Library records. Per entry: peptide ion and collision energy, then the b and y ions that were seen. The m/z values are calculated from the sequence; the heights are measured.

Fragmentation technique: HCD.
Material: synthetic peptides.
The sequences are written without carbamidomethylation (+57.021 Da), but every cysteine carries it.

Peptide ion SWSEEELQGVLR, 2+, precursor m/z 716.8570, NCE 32
175.119	13% "y1"
274.119	49% "b2"
288.203	14% "y2"
361.151	5% "b3"
387.271	3% "y3"
444.293	27% "y4"
490.193	1% "b4"
572.352	23% "y5"
685.436	24% "y6"
748.278	2% "b6"
814.478	28% "y7"
943.521	32% "y8"
1072.563	23% "y9"
1159.595	100% "y10"

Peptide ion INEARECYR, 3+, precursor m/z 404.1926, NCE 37
175.119	59% "y1"
228.134	3% "b2"
338.182	17% "y2"
357.182	6% "b6 2+"
392.182	9% "y5 2+"
427.701	91% "y6 2+"
492.222	27% "y7 2+"
498.213	40% "y3"
549.243	100% "y8 2+"
627.255	54% "y4"

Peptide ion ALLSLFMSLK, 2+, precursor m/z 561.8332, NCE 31
147.113	9% "y1"
185.128	64% "b2"
260.197	5% "y2"
298.213	11% "b3"
347.229	15% "y3"
385.245	6% "b4"
469.773	1% "y8 2+"
478.269	11% "y4"
625.338	36% "y5"
738.422	31% "y6"
825.454	99% "y7"
938.538	100% "y8"
1051.622	2% "y9"

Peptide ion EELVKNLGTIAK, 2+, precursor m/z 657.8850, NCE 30
147.113	28% "y1"
218.150	20% "y2"
259.092	48% "b2"
331.234	6% "y3"
372.177	35% "b3"
422.766	11% "y8 2+"
432.282	9% "y4"
472.300	24% "y9 2+"
489.303	58% "y5"
528.842	29% "y10 2+"
602.387	70% "y6"
713.383	5% "b6"
826.467	5% "b7"
844.525	100% "y8"
943.594	44% "y9"
1056.678	21% "y10"

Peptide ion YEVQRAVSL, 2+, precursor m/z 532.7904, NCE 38
132.102	29% "y1"
219.134	37% "y2"
293.113	43% "b2"
338.674	7% "b5 2+"
374.193	1% "b6 2+"
392.182	3% "b3"
545.341	14% "y5"
673.399	38% "y6"
676.341	26% "b5"
747.378	23% "b6"
772.468	100% "y7"
846.447	8% "b7"
901.510	38% "y8"
933.479	3% "b8"

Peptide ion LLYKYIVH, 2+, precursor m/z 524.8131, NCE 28
156.077	92% "y1"
227.175	52% "b2"
255.145	27% "y2"
368.229	12% "y3"
390.239	4% "b3"
411.729	59% "y6 2+"
468.271	48% "y7 2+"
518.334	6% "b4"
531.293	52% "y4"
659.388	43% "y5"
681.397	14% "b5"
794.481	16% "b6"
822.451	100% "y6"
893.549	26% "b7"
935.535	13% "y7"

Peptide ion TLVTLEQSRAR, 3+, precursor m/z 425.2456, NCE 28
175.119	2% "y1"
215.139	14% "b2"
309.178	2% "y5 2+"
373.699	2% "y6 2+"
430.241	5% "y7 2+"
480.765	38% "y8 2+"
530.299	100% "y9 2+"
586.841	6% "y10 2+"

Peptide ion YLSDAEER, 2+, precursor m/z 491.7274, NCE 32
175.119	7% "y1"
277.155	10% "b2"
304.162	11% "y2"
433.204	3% "y3"
504.241	24% "y4"
619.268	9% "y5"
706.300	100% "y6"
819.384	15% "y7"

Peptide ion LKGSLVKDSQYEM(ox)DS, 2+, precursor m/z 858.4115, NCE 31
221.077	31% "y2"
242.186	84% "b2"
299.208	13% "b3"
368.112	100% "y3"
386.240	26% "b4"
497.155	30% "y4"
499.324	29% "b5"
598.392	77% "b6"
610.338	23% "b11 2+"
660.218	18% "y5"
674.859	58% "b12 2+"
726.487	35% "b7"
748.377	48% "b13 2+"
801.869	34% "y14 2+"
805.890	66% "b14 2+"
841.514	25% "b8"
1056.605	68% "b10"
1118.431	60% "y9"
1217.499	34% "y10"
1219.668	69% "b11"
1330.583	14% "y11"
1348.711	81% "b12"
1474.637	70% "y13"

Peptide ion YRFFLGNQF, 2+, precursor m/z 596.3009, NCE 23
166.086	33% "y1"
294.145	25% "y2"
320.172	16% "b2"
392.711	1% "b6 2+"
408.188	5% "y3"
449.732	25% "b7 2+"
465.209	16% "y4"
467.240	6% "b3"
513.761	86% "b8 2+"
578.293	17% "y5"
614.309	37% "b4"
725.362	3% "y6"
727.393	100% "b5"
784.414	32% "b6"
872.430	11% "y7"
898.457	58% "b7"
1026.516	44% "b8"